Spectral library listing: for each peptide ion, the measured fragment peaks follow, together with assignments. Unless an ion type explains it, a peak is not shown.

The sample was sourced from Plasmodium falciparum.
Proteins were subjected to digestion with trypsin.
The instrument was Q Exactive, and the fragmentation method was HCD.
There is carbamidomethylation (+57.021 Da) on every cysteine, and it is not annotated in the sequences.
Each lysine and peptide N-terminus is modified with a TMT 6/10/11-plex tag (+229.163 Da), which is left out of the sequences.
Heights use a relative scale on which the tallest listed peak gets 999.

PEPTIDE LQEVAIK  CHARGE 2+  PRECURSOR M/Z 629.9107
- 230.170 (999) <tag ion>;
- 315.259 (156) <a1>;
- 343.254 (202) <b1>;
- 376.276 (328) <y1>;
- 471.313 (147) <b2>;
- 489.360 (136) <y2>;
- 560.397 (162) <y3>;
- 572.361 (85) <a3>;
- 600.355 (272) <b3>;
- 659.465 (56) <y4>;
- 671.429 (43) <a4>;
- 699.423 (155) <b4>;
- 770.461 (167) <b5>;
- 788.508 (47) <y5>;
- 883.545 (60) <b6>;
- 916.567 (48) <y6>
Match confidence: 98%

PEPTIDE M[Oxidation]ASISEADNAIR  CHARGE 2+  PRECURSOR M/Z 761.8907
- 158.093 (157) <y1-17>;
- 175.119 (677) <y1>;
- 230.170 (661) <tag ion>;
- 271.177 (151) <y2-17>;
- 288.203 (57) <y2>;
- 299.171 (49) <internal NAI>;
- 301.115 (72) <internal ADN>;
- 359.240 (87) <y3>;
- 372.151 (57) <internal ADNA>;
- 377.206 (82) <b1>;
- 384.245 (161) <b2-64>;
- 456.257 (158) <y4-17>;
- 471.277 (278) <b3-64>;
- 473.283 (999) <y4>;
- 584.361 (205) <b4-64>;
- 648.358 (55) <b4>;
- 659.347 (174) <y6>;
- 671.393 (133) <b5-64>;
- 729.891 (914) <precursor-64^2>;
- 788.389 (69) <y7>;
- 800.435 (148) <b6-64>;
- 871.473 (75) <b7-64>;
- 875.422 (133) <y8>;
- 986.500 (314) <b8-64>;
- 988.506 (119) <y9>;
- 1075.538 (125) <y10>;
- 1100.543 (85) <b9-64>;
- 1146.576 (238) <y11>;
- 1171.578 (81) <b10-64>
Match confidence: 99%

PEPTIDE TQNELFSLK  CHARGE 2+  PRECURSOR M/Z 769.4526
- 120.081 (417) <imm F>;
- 230.170 (999) <tag ion>;
- 303.223 (77) <a1>;
- 331.218 (142) <b1>;
- 357.177 (25) <internal NEL>;
- 372.151 (34) <internal QNE>;
- 376.276 (343) <y1>;
- 431.282 (27) <a2>;
- 459.276 (82) <b2>;
- 489.360 (90) <y2>;
- 545.325 (32) <a3>;
- 573.320 (121) <b3>;
- 576.392 (149) <y3>;
- 674.368 (123) <a4>;
- 702.362 (210) <b4>;
- 723.461 (114) <y4>;
- 787.453 (49) <a5>;
- 815.447 (163) <b5>;
- 836.543 (47) <y5>;
- 934.521 (41) <a6>;
- 962.515 (83) <b6>;
- 1031.536 (31) <b7-18>;
- 1049.546 (43) <b7>;
- 1079.628 (26) <y7>
Match confidence: 99%

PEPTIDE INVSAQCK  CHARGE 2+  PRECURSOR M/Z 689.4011
- 133.043 (24) <imm C(cam)>;
- 172.108 (37) <internal AQ-28>;
- 186.124 (31) <internal NV-28>;
- 200.103 (37) <internal AQ>;
- 214.119 (27) <internal NV>;
- 230.170 (999) <tag ion>;
- 315.260 (175) <a1>;
- 343.254 (155) <b1>;
- 376.276 (146) <y1>;
- 429.303 (37) <a2>;
- 457.297 (257) <b2>;
- 528.371 (108) <a3>;
- 536.307 (122) <y2>;
- 556.366 (86) <b3>;
- 615.403 (16) <a4>;
- 625.387 (15) <b4-18>;
- 643.398 (103) <b4>;
- 647.338 (37) <y3-17>;
- 664.365 (66) <y3>;
- 686.442 (19) <a5>;
- 696.425 (21) <b5-18>;
- 714.435 (58) <b5>;
- 735.402 (66) <y4>;
- 822.434 (104) <y5>;
- 842.495 (39) <b6>;
- 921.503 (37) <y6>;
- 974.531 (16) <a7>;
- 1002.522 (13) <b7>;
- 1035.546 (74) <y7>
Match confidence: 99%

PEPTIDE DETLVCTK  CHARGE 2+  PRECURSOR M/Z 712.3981
- 133.043 (27) <imm C(cam)>;
- 215.139 (31) <internal TL>;
- 230.170 (999) <tag ion>;
- 345.197 (425) <b1>;
- 376.276 (350) <y1>;
- 446.245 (235) <a2>;
- 474.240 (403) <b2>;
- 477.323 (256) <y2>;
- 547.292 (112) <a3>;
- 557.277 (73) <b3-18>;
- 575.287 (578) <b3>;
- 637.354 (509) <y3>;
- 660.377 (221) <a4>;
- 670.360 (105) <b4-18>;
- 688.371 (678) <b4>;
- 703.392 (30) <precursor-18^2>;
- 736.423 (248) <y4>;
- 759.445 (83) <a5>;
- 787.440 (321) <b5>;
- 849.506 (107) <y5>;
- 919.476 (31) <a6>;
- 947.471 (91) <b6>;
- 950.557 (67) <y6>;
- 1079.597 (91) <y7>
Match confidence: 99%

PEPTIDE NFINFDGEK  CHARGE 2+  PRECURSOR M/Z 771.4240
- 120.081 (141) <imm F>;
- 230.170 (999) <tag ion>;
- 316.219 (106) <a1>;
- 344.213 (428) <b1>;
- 376.276 (417) <y1>;
- 463.287 (267) <a2>;
- 491.282 (374) <b2>;
- 505.318 (37) <y2>;
- 562.340 (502) <y3>;
- 576.371 (57) <a3>;
- 587.345 (26) <b3-17>;
- 604.367 (127) <b3>;
- 677.367 (126) <y4>;
- 690.413 (24) <a4>;
- 718.408 (149) <b4>;
- 824.436 (52) <y5>;
- 837.482 (29) <a5>;
- 865.479 (42) <b5>;
- 938.477 (39) <y6>;
- 963.475 (21) <b6-17>;
- 980.504 (79) <b6>
Match confidence: 99%